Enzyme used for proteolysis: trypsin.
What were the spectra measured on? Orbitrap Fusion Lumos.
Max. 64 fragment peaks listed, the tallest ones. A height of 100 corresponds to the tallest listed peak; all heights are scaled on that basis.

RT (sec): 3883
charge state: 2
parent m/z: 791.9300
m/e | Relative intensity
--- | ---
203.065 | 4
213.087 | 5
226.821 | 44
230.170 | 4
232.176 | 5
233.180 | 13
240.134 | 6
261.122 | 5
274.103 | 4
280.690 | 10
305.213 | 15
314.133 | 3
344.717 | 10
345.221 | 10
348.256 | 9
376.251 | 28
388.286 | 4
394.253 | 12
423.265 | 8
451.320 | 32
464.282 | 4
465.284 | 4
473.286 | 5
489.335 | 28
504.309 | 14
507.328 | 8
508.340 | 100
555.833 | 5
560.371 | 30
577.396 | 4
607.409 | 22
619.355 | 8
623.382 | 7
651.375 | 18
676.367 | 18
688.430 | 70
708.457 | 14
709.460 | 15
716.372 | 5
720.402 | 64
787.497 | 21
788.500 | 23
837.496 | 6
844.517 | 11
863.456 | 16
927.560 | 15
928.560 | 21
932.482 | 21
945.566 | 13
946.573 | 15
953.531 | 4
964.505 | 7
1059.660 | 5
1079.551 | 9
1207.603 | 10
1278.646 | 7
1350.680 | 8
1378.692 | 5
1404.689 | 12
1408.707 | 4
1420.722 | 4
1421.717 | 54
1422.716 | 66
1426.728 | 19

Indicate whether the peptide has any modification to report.
Yes, this peptide carries a TMTpro tag on the N-terminus.

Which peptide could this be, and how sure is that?
[TMTpro]-AQFPDTPYIAR (confidence 99%)

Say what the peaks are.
[(619.355, "y5"), (720.402, "y6"), (932.482, "y8"), (1079.551, "y9"), (1207.603, "y10"), (376.251, "b1"), (504.309, "b2"), (651.375, "b3"), (863.456, "b5"), (964.505, "b6"), (348.256, "a1"), (623.382, "a3"), (305.213, "whole tag")]

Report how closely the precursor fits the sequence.
-1.3 ppm, based on a calculated m/z of 791.9311.

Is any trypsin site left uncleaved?
No, none.